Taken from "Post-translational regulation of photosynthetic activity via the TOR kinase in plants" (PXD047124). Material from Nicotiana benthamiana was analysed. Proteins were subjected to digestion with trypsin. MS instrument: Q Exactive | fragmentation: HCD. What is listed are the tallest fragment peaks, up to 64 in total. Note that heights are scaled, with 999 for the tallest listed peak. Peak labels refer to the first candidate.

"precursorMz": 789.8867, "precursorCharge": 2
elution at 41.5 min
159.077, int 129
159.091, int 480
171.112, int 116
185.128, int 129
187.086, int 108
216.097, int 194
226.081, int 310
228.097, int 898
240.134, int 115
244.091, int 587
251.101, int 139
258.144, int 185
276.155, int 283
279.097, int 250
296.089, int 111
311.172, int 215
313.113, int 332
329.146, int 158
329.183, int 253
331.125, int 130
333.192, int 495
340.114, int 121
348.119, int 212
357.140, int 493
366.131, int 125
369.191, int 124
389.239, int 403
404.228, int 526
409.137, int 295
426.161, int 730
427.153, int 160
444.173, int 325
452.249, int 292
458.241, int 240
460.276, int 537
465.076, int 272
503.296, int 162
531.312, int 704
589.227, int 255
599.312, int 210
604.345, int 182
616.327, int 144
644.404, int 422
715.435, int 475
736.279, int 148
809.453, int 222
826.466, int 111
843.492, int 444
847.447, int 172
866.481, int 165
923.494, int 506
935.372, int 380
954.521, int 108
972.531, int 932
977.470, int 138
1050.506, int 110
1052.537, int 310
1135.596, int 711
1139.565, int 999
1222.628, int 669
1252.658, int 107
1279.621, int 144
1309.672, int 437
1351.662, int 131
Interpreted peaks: y9+ at 972.531 | b2+ at 228.097 | b4-H2O+ at 426.161 | y10+ at 1135.596 | y5+ at 531.312 | y11+ at 1222.628 | int. NE at 244.091 | y4+ at 460.276 | b3+ at 357.140 | y7+ at 715.435 | y8+ at 843.492 | y3+ at 389.239 | b8+ at 935.372 | int. NES-H2O at 313.113 | b4+ at 444.173 | int. NE-H2O at 226.081 | y2+ at 276.155 | b5-H2O+ at 589.227 | int. NE-CO at 216.097 | y2-H2O+ at 258.144 | a3+ at 329.146 | b6+ at 736.279 | int. SY at 251.101 | y12+ at 1351.662 | int. NES at 331.125 | int. AI at 185.128 | b3-NH3+ at 340.114 | y8-NH3+ at 826.466 | y9-H2O+ at 954.521
Best match: (ac)-ANESYEQAIAALEK
Certainty: 99%
PTMs: acetylation on the N-terminus | Molecular formula: C68H107N17O26 | Intensity explained: 55% | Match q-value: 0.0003 | Measured neutral mass: 1577.759 Da | Order not fixed by the main ion series: A1-N2, E13-K14